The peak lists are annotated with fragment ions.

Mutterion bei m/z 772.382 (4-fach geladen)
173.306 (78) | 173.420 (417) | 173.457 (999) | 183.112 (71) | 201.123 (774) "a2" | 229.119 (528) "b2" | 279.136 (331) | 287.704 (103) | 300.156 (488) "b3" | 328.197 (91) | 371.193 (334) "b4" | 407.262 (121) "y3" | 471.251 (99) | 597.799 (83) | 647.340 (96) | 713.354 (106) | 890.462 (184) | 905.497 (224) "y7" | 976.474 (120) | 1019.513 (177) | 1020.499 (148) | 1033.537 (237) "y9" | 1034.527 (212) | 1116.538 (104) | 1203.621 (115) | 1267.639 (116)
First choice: DLAAIAM(+15.99)SYGHIYVAQVSM(+15.99)GANQQQFIK
How sure: tentative
Measured neutral mass: 3085.499 Da

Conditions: This one is from Fusobacterium nucleatum subsp. nucleatum ATCC 23726. Sample conditions: strain: ATCC 23726. Proteolytic enzyme: trypsin. Acquisition: HCD on Orbitrap Fusion.